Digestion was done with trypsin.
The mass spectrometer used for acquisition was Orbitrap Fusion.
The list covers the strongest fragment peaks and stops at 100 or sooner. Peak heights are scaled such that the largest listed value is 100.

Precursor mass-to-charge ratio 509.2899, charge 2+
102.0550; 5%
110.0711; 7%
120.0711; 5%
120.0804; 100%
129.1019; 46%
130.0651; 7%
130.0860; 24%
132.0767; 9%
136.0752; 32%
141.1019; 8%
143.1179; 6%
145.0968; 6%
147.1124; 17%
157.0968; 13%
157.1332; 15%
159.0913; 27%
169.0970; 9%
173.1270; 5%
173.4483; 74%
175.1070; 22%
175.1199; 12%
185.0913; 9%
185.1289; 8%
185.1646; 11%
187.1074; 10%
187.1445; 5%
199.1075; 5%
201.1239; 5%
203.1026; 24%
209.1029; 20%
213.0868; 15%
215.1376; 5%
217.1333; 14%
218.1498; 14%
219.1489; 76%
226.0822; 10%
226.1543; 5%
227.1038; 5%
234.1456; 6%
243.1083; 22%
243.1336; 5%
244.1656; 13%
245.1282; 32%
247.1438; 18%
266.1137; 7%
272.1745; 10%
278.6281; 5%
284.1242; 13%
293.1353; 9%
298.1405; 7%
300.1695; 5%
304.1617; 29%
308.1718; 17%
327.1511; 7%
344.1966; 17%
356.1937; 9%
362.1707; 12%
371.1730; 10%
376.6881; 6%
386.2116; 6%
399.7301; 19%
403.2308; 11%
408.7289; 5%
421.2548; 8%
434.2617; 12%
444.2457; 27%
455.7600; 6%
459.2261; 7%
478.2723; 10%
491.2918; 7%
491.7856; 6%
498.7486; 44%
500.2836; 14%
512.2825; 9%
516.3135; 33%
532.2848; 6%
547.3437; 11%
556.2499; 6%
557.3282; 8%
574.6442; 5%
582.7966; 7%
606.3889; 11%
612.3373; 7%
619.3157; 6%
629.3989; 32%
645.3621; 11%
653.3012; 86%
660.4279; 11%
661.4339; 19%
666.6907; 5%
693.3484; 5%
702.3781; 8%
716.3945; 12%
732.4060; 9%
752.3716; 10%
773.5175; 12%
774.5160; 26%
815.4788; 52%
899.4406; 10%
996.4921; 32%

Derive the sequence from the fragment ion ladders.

Converting the precursor at m/z 509.2899 (2+) to neutral mass gives 1016.565 Da.

y-ion ladder, read starting at the C-terminus, from H2O plus a proton (19.018):
y1 147.1124: +128.0946 = K
y2 218.1498: +71.0374 = A
y4 403.2308: +185.0810 = a gap that fits A + N, or G + Q (order open)
y5 516.3135: +113.0827 = L/I
y6 629.3989: +113.0854 = L/I
y7 815.4788: +186.0799 = W
Whole peptide (MH+) minus the last y ion: 202.09 = a gap that fits A + M, or C + V, or T + T (order open)

That gives <202.09>WLL<185.0810>AK; these steps do not settle the rest. L is written for L/I.

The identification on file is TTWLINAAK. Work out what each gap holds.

TT weighs 202.095, for the gap of 202.09.
NA weighs 185.080, for the gap of 185.0810.
Peptide mass: 1016.565 Da (calculated).

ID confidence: 0.99
Labelled peaks:
147.11 → y1 +K
218.15 → y2 +A
403.23 → y4 +NA
516.31 → y5 +I
629.40 → y6 +L
815.48 → y7 +W
203.10 → b2 +TT
129.10 → y1-18
130.09 → y1-17
201.12 → y2-17
399.73 → y7-17^2
185.09 → b2-18
371.17 → b3-18
175.11 → a2
500.28 → prec-18^2
159.09 → imm. W